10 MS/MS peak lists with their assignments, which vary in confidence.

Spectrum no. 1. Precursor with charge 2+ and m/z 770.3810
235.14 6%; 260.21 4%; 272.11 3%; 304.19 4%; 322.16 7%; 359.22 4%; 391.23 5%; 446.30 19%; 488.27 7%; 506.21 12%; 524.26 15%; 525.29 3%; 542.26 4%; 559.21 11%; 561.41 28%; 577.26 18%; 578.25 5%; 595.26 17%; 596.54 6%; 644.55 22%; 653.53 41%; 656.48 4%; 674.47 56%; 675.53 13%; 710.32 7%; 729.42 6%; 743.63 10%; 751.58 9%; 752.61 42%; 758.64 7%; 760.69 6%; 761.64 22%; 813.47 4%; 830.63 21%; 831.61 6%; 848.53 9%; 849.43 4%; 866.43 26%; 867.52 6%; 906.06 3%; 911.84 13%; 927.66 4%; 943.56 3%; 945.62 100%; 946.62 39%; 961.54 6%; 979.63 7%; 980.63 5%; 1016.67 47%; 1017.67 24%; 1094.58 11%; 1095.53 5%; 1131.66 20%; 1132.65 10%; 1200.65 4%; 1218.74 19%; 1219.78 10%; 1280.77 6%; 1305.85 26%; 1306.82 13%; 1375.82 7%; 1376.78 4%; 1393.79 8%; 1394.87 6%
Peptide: SFSSDAN[Deamidated]GVLDSVIK [high, 99%]
Intensity explained: 84%
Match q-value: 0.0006
Interpreted peaks: 235.14 b2+, 260.21 y2+, 304.19 b3-H2O+, 322.16 b3+, 359.22 y3+, 391.23 b4-H2O+, 446.30 y4+, 506.21 b5-H2O+, 524.26 b5+, 525.29 b5+ M+1, 561.41 y5+, 577.26 b6-H2O+, 595.26 b6+, 644.55 y13-H2O++, 653.53 y13++, 656.48 y6-H2O+, 674.47 y6+, 675.53 y6+ M+1, 710.32 b7+, 761.64 prec-H2O++, 813.47 y8-NH3+, 830.63 y8+, 831.61 y8+ M+1, 848.53 b9-H2O+, 866.43 b9+, 867.52 b9+ M+1, 927.66 y9-H2O+, 945.62 y9+, 946.62 y9+ M+1, 961.54 b10-H2O+, 979.63 b10+, 980.63 b10+ M+1, 1016.67 y10+, 1017.67 y10+ M+1, 1094.58 b11+, 1095.53 b11+ M+1, 1131.66 y11+, 1132.65 y11+ M+1, 1200.65 y12-H2O+, 1218.74 y12+, 1219.78 y12+ M+1, 1280.77 b13+, 1305.85 y13+, 1306.82 y13+ M+1, 1375.82 b14-H2O+, 1393.79 b14+, 1394.87 b14+ M+1

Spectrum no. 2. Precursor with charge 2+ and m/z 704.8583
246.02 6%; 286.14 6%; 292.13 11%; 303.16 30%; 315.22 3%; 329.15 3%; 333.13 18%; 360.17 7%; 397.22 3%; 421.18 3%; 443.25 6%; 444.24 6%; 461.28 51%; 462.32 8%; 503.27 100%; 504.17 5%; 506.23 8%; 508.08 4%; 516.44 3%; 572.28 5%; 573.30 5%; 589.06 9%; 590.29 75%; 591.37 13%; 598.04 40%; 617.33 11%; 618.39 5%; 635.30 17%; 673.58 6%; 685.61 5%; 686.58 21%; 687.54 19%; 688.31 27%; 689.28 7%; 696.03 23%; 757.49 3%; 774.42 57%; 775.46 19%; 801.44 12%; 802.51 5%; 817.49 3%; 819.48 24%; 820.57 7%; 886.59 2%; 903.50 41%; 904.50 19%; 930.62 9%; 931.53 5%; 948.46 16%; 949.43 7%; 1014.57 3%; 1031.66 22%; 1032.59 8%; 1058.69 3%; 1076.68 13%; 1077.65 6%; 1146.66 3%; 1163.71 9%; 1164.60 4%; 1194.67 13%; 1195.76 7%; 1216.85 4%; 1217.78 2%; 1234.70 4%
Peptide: LTYQEALEQSAR [high, 99%]
Intensity explained: 71%
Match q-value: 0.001
Interpreted peaks: 315.22 y3-H2O+, 333.13 y3+, 360.17 b3-H2O+, 444.24 y4-NH3+, 461.28 y4+, 462.32 y4+ M+1, 506.23 b4+, 516.44 y9++, 572.28 y5-H2O+, 573.30 y5-NH3+, 589.06 y10-H2O++, 590.29 y5+, 591.37 y5+ M+1, 598.04 y10++, 617.33 b5-H2O+, 635.30 b5+, 688.31 b6-H2O+, 696.03 prec-H2O++, 757.49 y7-NH3+, 774.42 y7+, 775.46 y7+ M+1, 801.44 b7-H2O+, 819.48 b7+, 820.57 b7+ M+1, 903.50 y8+, 904.50 y8+ M+1, 930.62 b8-H2O+, 948.46 b8+, 949.43 b8+ M+1, 1014.57 y9-NH3+, 1031.66 y9+, 1032.59 y9+ M+1, 1058.69 b9-H2O+, 1076.68 b9+, 1077.65 b9+ M+1, 1146.66 b10-NH3+, 1163.71 b10+, 1164.60 b10+ M+1, 1194.67 y10+, 1195.76 y10+ M+1, 1234.70 b11+

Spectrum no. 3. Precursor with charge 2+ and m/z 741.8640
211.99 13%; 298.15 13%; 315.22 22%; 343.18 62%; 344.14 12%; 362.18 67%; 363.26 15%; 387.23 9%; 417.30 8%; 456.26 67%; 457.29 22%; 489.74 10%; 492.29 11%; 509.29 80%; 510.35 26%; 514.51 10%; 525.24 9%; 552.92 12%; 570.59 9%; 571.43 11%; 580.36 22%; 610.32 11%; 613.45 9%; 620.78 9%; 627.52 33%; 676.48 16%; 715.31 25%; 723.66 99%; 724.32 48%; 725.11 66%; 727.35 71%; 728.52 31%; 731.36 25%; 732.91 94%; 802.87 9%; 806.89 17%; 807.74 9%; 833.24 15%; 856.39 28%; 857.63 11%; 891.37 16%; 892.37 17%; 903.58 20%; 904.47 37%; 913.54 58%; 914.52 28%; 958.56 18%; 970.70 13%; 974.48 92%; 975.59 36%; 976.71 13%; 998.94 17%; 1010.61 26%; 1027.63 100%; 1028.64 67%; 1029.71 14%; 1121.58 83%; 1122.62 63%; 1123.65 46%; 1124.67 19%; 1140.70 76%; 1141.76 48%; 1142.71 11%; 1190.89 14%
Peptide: [Formyl]-SNIINGEFAFSQK [medium, 70%] / S[Formyl]NIINGEFAFSQK [very low, 15%]
Interpreted peaks, taking the likeliest candidate: 211.99 b2-H2O+, 315.22 a3+, 343.18 b3+, 362.18 y3+, 363.26 y3+ M+1, 456.26 b4+, 492.29 y4-NH3+, 509.29 y4+, 510.35 y4+ M+1, 514.51 y9++, 580.36 y5+, 610.32 b6-NH3+, 627.52 y11++, 727.35 y6+, 728.52 y6+ M+1, 732.91 prec-H2O++, 856.39 y7+, 903.58 b8+, 913.54 y8+, 914.52 y8+ M+1, 974.48 b9+, 975.59 b9+ M+1, 1027.63 y9+, 1028.64 y9+ M+1, 1121.58 b10+, 1122.62 b10+ M+1, 1140.70 y10+, 1141.76 y10+ M+1

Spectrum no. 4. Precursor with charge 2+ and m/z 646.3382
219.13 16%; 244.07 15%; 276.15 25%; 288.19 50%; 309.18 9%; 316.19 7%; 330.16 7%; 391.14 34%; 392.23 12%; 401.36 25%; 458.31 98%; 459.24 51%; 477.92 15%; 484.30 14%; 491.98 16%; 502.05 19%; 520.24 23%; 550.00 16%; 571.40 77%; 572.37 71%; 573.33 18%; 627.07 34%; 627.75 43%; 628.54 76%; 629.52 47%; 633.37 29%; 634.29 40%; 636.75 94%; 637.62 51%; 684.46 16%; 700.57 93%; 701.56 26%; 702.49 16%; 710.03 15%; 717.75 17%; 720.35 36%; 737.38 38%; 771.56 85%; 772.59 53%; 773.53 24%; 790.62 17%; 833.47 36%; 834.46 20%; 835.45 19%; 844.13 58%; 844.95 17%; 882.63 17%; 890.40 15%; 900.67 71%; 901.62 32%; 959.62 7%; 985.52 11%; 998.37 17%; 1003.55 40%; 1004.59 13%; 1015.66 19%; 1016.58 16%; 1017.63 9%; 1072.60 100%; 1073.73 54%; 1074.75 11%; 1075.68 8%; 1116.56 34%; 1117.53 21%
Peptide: FAGDEAELGIIR with an M+1 precursor [high, 99%]
Intensity explained: 57%
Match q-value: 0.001
Interpreted peaks: 219.13 b2+, 276.15 b3+, 288.19 y2+, 391.14 b4+, 392.23 b4+ M+1, 401.36 y3+, 458.31 y4+, 520.24 b5+, 571.40 y5+, 636.75 prec-H2O++, 700.57 y6+, 701.56 y6+ M+1, 720.35 b7+, 771.56 y7+, 772.59 y7+ M+1, 833.47 b8+, 834.46 b8+ M+1, 890.40 b9+, 900.67 y8+, 901.62 y8+ M+1, 985.52 b10-H2O+, 1003.55 b10+, 1004.59 b10+ M+1, 1015.66 y9+, 1072.60 y10+, 1073.73 y10+ M+1, 1116.56 b11+, 1117.53 b11+ M+1

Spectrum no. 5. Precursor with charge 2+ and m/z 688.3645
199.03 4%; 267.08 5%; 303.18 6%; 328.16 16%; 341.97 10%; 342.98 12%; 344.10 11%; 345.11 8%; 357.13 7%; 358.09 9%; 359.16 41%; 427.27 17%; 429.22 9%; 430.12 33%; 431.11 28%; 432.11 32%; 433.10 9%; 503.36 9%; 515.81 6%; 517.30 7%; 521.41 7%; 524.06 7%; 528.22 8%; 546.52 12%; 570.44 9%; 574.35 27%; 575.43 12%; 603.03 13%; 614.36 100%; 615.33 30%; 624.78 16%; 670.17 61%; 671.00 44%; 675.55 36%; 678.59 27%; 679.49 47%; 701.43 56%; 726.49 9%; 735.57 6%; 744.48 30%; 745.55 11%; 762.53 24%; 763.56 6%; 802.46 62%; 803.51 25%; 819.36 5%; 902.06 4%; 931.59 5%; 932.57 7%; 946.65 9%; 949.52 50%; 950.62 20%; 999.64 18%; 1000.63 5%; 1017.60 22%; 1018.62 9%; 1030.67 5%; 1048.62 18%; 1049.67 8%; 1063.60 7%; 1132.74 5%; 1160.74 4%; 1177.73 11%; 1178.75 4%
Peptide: VVEVFTSPSAPSR [high, 99%]
Intensity explained: 66%
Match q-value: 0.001
Interpreted peaks: 328.16 b3+, 359.16 y3+, 427.27 b4+, 430.12 y4+, 515.81 y10-H2O++, 517.30 y5+, 574.35 b5+, 575.43 b5+ M+1, 614.36 y6+, 615.33 y6+ M+1, 675.55 b6+, 679.49 prec-H2O++, 701.43 y7+, 744.48 b7-H2O+, 745.55 b7-H2O+ M+1, 762.53 b7+, 763.56 b7+ M+1, 802.46 y8+, 803.51 y8+ M+1, 931.59 y9-H2O+, 932.57 y9-NH3+, 946.65 b9+, 949.52 y9+, 950.62 y9+ M+1, 999.64 b10-H2O+, 1000.63 b10-H2O+ M+1, 1017.60 b10+, 1018.62 b10+ M+1, 1030.67 y10-H2O+, 1048.62 y10+, 1049.67 y10+ M+1, 1160.74 y11-NH3+, 1177.73 y11+, 1178.75 y11+ M+1

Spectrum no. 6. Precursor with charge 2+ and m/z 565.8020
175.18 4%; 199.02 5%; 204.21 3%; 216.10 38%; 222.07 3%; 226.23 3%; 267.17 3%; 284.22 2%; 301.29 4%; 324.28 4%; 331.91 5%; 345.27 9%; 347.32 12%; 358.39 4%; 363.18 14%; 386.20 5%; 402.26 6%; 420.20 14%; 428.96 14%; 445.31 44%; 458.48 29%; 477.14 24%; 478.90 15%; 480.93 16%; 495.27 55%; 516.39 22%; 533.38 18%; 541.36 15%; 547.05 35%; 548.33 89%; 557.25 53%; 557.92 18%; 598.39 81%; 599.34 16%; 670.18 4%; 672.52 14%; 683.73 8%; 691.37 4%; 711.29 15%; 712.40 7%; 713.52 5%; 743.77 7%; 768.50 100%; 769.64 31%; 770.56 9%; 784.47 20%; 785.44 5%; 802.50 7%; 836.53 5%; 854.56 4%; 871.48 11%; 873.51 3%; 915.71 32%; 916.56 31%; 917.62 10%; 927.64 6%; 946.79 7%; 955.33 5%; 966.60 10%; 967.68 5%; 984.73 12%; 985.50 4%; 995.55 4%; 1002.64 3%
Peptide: TNFGIGH[Carbamidomethyl]SIK [fairly high, 90%]
Intensity explained: 51%
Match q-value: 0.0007
Interpreted peaks: 216.10 b2+, 345.27 b3-H2O+, 347.32 y3+, 363.18 b3+, 402.26 b4-H2O+, 420.20 b4+, 458.48 y8++, 516.39 b5-NH3+, 533.38 b5+, 541.36 y4+, 557.25 prec-H2O++, 598.39 y5+, 599.34 y5+ M+1, 768.50 y7+, 769.64 y7+ M+1, 784.47 b7+, 785.44 b7+ M+1, 854.56 b8-NH3+, 871.48 b8+, 915.71 y8+, 966.60 b9-H2O+, 967.68 b9-H2O+ M+1

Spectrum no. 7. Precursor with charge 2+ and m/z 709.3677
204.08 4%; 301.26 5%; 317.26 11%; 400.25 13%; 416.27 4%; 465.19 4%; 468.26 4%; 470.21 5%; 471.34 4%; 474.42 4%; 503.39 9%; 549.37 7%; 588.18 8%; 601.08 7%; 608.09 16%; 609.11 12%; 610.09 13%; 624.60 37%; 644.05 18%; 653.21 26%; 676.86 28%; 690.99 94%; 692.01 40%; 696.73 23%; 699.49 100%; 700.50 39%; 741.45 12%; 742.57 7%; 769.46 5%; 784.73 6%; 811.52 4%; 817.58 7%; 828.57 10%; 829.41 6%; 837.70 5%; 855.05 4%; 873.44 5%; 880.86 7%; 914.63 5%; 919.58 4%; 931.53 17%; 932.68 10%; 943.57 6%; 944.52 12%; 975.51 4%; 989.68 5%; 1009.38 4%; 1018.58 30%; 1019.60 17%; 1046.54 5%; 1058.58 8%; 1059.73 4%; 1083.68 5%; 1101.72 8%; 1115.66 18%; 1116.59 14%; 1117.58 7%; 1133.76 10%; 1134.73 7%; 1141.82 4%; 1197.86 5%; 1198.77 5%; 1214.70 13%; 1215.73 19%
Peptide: IGNN[Deamidated]SNISNSVIGK [medium, 70%] / IGN[Deamidated]NSNISNSVIGK [very low, 15%] / IGNNSN[Deamidated]ISNSVIGK [very low, 10%]
Interpreted peaks, taking the likeliest candidate: 204.08 y2+, 317.26 y3+, 400.25 b4+, 416.27 y4+, 470.21 b5-NH3+, 503.39 y5+, 624.60 y12++, 644.05 y13-H2O++, 653.21 y13++, 817.58 y8+, 914.63 y9-NH3+, 931.53 y9+, 932.68 y9+ M+1, 1018.58 y10+, 1019.60 y10+ M+1, 1083.68 b11-H2O+, 1115.66 y11-H2O+, 1133.76 y11+, 1134.73 y11+ M+1, 1214.70 b12+

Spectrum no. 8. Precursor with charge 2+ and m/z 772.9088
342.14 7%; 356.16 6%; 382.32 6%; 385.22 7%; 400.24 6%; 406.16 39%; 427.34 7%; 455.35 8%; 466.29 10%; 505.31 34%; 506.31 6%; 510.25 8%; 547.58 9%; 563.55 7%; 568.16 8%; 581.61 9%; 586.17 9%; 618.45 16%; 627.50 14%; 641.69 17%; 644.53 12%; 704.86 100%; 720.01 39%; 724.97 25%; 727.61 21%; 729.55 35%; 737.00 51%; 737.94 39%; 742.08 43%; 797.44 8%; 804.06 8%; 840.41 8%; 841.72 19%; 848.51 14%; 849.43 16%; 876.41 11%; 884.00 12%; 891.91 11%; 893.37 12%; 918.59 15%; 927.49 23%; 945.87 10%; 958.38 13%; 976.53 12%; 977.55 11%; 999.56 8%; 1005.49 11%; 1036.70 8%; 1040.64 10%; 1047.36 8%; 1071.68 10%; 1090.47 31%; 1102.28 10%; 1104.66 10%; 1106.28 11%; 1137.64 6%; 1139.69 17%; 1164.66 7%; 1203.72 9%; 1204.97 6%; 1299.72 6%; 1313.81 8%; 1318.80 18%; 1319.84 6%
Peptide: IIDINQTEIVC[Propionamide]GR [medium, 75%]
Interpreted peaks: 342.14 b3+, 406.16 y3+, 427.34 a4+, 455.35 b4+, 505.31 y4+, 506.31 y4+ M+1, 618.45 y5+, 848.51 y7+, 927.49 b8+, 976.53 y8+, 1040.64 b9+, 1090.47 y9+, 1139.69 b10+, 1203.72 y10+, 1313.81 b11+, 1318.80 y11+, 1319.84 y11+ M+1

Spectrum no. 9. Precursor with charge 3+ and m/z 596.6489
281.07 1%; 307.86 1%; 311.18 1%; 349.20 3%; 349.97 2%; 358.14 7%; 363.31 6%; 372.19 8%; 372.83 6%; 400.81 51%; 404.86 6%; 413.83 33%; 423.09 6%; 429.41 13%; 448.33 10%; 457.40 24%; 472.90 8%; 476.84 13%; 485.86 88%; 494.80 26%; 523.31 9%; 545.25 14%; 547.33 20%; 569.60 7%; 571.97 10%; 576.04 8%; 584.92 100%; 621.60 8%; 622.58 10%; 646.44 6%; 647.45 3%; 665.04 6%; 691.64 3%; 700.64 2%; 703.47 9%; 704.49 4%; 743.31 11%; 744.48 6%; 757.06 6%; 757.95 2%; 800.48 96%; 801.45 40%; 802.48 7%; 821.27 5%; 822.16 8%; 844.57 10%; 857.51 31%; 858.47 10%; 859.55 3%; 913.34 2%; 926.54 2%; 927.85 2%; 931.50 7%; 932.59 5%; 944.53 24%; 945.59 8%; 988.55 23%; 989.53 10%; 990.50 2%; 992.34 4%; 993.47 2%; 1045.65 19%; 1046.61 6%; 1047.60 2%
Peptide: M[Oxidation]R[Methyl]INPTTSGPGVSALEK [fairly high, 85%]
Intensity explained: 70%
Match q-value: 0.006
Interpreted peaks: 400.81 y8++, 429.41 y9++, 457.40 b8-H2O++, 472.90 y10++, 485.86 b9-H2O++, 494.80 b9++, 523.31 y11++, 545.25 b4+, 547.33 y5+, 571.97 b11++, 621.60 b12++, 622.58 y13++, 646.44 y6+, 647.45 y6+ M+1, 665.04 b13++, 703.47 y7+, 704.49 y7+ M+1, 743.31 b6+, 744.48 b6+ M+1, 757.06 b15++, 800.48 y8+, 801.45 y8+ M+1, 844.57 b7+, 857.51 y9+, 858.47 y9+ M+1, 931.50 b8+, 932.59 b8+ M+1, 944.53 y10+, 945.59 y10+ M+1, 988.55 b9+, 989.53 b9+ M+1, 1045.65 y11+, 1046.61 y11+ M+1

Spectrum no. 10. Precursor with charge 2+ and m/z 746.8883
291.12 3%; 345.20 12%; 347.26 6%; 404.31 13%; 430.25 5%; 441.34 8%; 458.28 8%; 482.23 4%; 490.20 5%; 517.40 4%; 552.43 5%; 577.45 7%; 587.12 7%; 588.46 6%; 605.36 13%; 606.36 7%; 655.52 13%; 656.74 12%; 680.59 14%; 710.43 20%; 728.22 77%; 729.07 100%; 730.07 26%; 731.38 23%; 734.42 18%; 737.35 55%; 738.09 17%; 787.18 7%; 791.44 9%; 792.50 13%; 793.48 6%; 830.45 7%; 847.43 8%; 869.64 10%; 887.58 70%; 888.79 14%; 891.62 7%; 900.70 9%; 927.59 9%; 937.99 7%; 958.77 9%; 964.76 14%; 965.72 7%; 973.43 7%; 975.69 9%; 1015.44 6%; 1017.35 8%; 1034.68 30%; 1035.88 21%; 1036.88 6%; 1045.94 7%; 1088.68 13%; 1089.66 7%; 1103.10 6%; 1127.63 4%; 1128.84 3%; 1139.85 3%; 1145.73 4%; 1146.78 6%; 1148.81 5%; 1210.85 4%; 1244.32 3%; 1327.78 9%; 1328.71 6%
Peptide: DNDLFGAELIGTVK with an M+1 precursor [high, 99%]
Intensity explained: 34%
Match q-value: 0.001
Interpreted peaks: 345.20 b3+, 347.26 y3+, 404.31 y4+, 430.25 a4+, 441.34 b4-NH3+, 458.28 b4+, 517.40 y5+, 577.45 a5+, 588.46 b5-NH3+, 605.36 b5+, 606.36 b5+ M+1, 737.35 prec-H2O++, 869.64 y9-H2O+, 887.58 y9+, 1034.68 y10+, 1088.68 b10+, 1089.66 b10+ M+1, 1127.63 b11-H2O+, 1145.73 b11+, 1327.78 b13-H2O+

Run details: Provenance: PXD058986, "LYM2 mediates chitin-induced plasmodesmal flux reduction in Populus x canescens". Taxon: Populus tremula x Populus alba. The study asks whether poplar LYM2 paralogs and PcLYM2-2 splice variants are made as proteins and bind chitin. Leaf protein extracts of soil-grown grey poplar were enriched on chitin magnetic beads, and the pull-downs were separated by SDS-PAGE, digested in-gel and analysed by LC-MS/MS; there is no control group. The digest was prepared with trypsin. MS used: LTQ Orbitrap Velos. Fragment masses are of low resolution, good to about 0.5 m/z.